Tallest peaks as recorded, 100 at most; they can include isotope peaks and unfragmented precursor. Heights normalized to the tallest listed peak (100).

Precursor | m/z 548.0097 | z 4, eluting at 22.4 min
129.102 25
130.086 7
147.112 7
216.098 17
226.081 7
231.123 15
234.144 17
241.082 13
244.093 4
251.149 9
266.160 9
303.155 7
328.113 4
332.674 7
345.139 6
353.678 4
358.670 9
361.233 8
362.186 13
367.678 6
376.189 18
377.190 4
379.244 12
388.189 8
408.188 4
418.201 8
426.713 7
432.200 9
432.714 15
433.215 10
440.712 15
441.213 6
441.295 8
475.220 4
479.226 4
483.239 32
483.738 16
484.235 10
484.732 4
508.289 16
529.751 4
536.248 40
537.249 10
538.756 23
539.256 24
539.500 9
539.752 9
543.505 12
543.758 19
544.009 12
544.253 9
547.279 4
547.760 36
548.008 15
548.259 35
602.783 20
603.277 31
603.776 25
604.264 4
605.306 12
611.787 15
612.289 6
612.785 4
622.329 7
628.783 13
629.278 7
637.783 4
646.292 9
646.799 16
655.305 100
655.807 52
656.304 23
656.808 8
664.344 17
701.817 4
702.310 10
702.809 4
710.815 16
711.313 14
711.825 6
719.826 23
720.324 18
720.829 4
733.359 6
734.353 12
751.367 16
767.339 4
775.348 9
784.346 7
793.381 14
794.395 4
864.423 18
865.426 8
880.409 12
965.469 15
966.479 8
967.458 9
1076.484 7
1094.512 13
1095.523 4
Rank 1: KHLENEESQETAEKGGGMSK
Est. probability: 99%
Chemical formula: C88H145N27O36S | Theoretical neutral mass: 2188.0066 Da | Error: +1.4 ppm | Species: Homo sapiens | Neutral mass: 2188.010 Da
Marked peaks:
147.112 → y1
234.144 → y2
479.226 → y5
536.248 → y6
664.344 → y7
332.674 → y7^2
793.381 → y8
864.423 → y9
432.714 → y9^2
965.469 → y10
483.239 → y10^2
1094.512 → y11
611.787 → y12^2
655.305 → y13^2
719.826 → y14^2
784.346 → y15^2
604.264 → y17^3
266.160 → b2
379.244 → b3
508.289 → b4
622.329 → b5
751.367 → b6
376.189 → b6^2
880.409 → b7
440.712 → b7^2
129.102 → y1-H2O
130.086 → y1-NH3
388.189 → y8-H2O^2
538.756 → y11-H2O^2
602.783 → y12-H2O^2
603.277 → y12-NH3^2
710.815 → y14-H2O^2
775.348 → y15-H2O^2
361.233 → b3-H2O
605.306 → b5-NH3
303.155 → b5-NH3^2
733.359 → b6-H2O
367.678 → b6-NH3^2
432.200 → b7-NH3^2
475.220 → b8-H2O^2
543.505 → precursor-H2O^4
548.008 → precursor^4
216.098 → int. SQ
226.081 → int. EN-H2O
244.093 → int. EN
251.149 → int. HL
345.139 → int. ESQ
433.215 → y9^2+i
441.213 → b7^2+i
483.738 → y10^2+i
484.235 → y10^2+2i
537.249 → y6+i
539.256 → y11-H2O^2+i
543.758 → precursor-H2O^4+i
544.009 → precursor-H2O^4+2i
548.259 → precursor^4+i
603.776 → y12-NH3^2+i
612.289 → y12^2+i
655.807 → y13^2+i
656.304 → y13^2+2i
656.808 → y13^2+3i
711.313 → y14-H2O^2+i
720.324 → y14^2+i
720.829 → y14^2+2i
865.426 → y9+i
966.479 → y10+i
1095.523 → y11+i

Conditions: The sample analysed here came from Homo sapiens. Digested with trypsin. The spectra were recorded with HCD fragmentation.